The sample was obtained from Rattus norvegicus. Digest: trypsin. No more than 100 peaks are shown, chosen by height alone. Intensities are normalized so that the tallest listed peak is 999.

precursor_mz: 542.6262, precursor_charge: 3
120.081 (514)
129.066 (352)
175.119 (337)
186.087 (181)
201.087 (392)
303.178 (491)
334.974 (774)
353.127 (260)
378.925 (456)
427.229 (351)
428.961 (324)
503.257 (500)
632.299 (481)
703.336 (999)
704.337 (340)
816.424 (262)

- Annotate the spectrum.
  175.119 is y(1) +R, 303.178 is y(2) +Q, 503.257 is y(4) +AE, 632.299 is y(5) +E, 703.336 is y(6) +A, 816.424 is y(7) +I, 427.229 is b(4), 186.087 is internal AN, 201.087 is internal AE, 704.337 is y(6) isotope

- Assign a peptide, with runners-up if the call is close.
  QIANLQAAIAEAEQR (prob. 99%)

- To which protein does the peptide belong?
  Keratin, type II cytoskeletal 6A (Krt6a, Q4FZU2), residues 390 to 404 (other genes whose proteins hold it: 3).